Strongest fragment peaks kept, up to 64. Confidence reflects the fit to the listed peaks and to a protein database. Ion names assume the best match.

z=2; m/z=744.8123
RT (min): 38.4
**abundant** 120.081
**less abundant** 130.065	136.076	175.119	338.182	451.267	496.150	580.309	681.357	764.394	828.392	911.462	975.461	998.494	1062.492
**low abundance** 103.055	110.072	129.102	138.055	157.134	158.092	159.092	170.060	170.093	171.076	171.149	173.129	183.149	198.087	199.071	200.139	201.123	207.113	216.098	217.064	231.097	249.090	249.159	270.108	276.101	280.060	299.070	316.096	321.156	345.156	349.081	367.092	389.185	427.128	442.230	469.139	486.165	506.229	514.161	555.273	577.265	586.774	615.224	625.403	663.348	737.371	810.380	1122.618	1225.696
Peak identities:
175.12 → y1 +R
338.18 → y2 +Y
451.27 → y3 +L
580.31 → y4 +E
681.36 → y5 +T
828.39 → y6 +M(+15.99)
975.46 → y7 +F
1062.49 → y8 +S
299.07 → b2 +FC(+47.98)
427.13 → b3 +Q
514.16 → b4 +S
158.09 → y1-NH3
321.16 → y2-NH3
663.35 → y5-H2O
764.39 → y6-CH4SO
810.38 → y6-H2O
911.46 → y7-CH4SO
998.49 → y8-CH4SO
586.77 → y9-H2O²⁺
496.15 → b4-H2O
486.17 → a4
198.09 → QS-H2O internal
216.10 → QS internal
231.10 → TE internal
249.09 → M(+15.99)T internal
280.06 → C(+47.98)Q internal
349.08 → C(+47.98)QS-H2O internal
367.09 → C(+47.98)QS internal
120.08 → immonium F
136.08 → immonium Y
Top candidate: FC(+47.98)QSFM(+15.99)TELYR
Match confidence: good
Modified residues: trioxidation on C2 and oxidation on M6
Monoisotopic mass: 1487.6061 Da
Error: +2.6 ppm
Protein: Glutamate dehydrogenase (Cthe_0374, A3DCD3)
Location: 143-153
Taxon: Acetivibrio thermocellus
Residues the ladder does not order: F1-C2

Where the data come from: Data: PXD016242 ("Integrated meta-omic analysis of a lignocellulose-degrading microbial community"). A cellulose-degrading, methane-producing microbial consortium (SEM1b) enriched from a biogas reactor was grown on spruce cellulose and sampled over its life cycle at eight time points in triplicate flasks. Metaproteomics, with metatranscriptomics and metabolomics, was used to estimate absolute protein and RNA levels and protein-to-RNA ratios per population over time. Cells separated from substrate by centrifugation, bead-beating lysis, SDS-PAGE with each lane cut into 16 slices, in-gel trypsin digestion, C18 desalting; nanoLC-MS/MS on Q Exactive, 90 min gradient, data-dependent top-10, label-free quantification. Recorded for this sample: organism: SEM1b microbial consortium (Ruminiclostridium thermocellum, Coprothermobacter proteolyticus, Methanothermobacter thermautotrophicus and others); material: cells from culture; medium: spruce cellulose medium; time: 38 h. The proteins underwent trypsin digestion. Peptides were fragmented with HCD and the spectra were recorded on Q Exactive.